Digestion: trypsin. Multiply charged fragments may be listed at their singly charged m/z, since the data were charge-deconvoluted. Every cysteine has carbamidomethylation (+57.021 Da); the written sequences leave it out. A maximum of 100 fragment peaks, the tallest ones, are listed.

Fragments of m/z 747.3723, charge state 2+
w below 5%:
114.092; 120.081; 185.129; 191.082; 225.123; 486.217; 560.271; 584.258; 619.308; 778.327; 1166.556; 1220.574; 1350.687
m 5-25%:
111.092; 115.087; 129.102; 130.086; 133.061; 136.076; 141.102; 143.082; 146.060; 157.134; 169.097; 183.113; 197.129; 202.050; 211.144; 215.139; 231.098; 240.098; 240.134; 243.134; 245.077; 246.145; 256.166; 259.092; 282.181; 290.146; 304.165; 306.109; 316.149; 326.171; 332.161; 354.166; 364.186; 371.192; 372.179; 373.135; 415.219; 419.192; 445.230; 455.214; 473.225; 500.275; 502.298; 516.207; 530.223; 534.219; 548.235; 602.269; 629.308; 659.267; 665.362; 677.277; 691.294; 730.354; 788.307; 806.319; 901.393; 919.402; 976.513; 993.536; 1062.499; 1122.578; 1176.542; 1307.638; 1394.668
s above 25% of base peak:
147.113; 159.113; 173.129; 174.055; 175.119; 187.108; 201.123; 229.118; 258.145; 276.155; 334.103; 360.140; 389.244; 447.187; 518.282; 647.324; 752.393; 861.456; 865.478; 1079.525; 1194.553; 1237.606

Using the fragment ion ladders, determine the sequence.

Precursor m/z 747.3723 at 2+ works out to 1492.730 Da neutral mass.

In the y series, reading runs from the C-terminus and begins at water plus a proton (19.018):
y1 147.113: +128.095 = K
y2 276.155: +129.042 = E
y4 518.282: +242.127 = perhaps E + L/I, or K + N (order unknown)
y5 647.324: +129.042 = E
y7 861.456: +214.132 = perhaps L/I + T (order unknown)
y 1079.525: +218.069 = perhaps A + M(+15.99), or M + S (order unknown)
y 1194.553: +115.028 = D
y 1307.638: +113.085 = L/I
y 1394.668: +87.030 = S
Taking the last y ion from MH+ leaves 99.07 = V

Beginning at a proton (1.007), read the b ions from the N-terminus:
b2 187.108: +186.101 = perhaps S + V (order unknown)
b4 415.219: +228.111 = perhaps D + L/I, or E + V, or M + P (order unknown)

Combined: VSLD[218.069 Da][214.132 Da]E[242.127 Da]EK. These steps give only the mass of each gap. Leu and Ile weigh the same, so both are written L.

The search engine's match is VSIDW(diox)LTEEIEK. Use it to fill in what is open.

- W(diox): calculated 218.069, observed 218.069
- LT: calculated 214.132, observed 214.132
- EI: calculated 242.127, observed 242.127
The whole peptide comes to 1492.730 Da, against 1492.730 measured.

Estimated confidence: 90%
Explained peaks:
147.113: y1
276.155: y2
518.282: y4
647.324: y5
861.456: y7
1079.525: y8
1194.553: y9
1307.638: y10
1394.668: y11
187.108: b2
415.219: b4
129.102: y1-18
130.086: y1-17
258.145: y2-18
500.275: y4-18
629.308: y5-18
1062.499: y8-17
1176.542: y9-18
169.097: b2-18
282.181: b3-18
159.113: a2
316.149: internal SID
354.166: internal EEI-18
360.140: internal TEE
372.179: internal EEI
447.187: internal IDW(diox)
473.225: internal LTEE
534.219: internal SIDW(diox)
548.235: internal DW(diox)LT
560.271: internal IDW(diox)L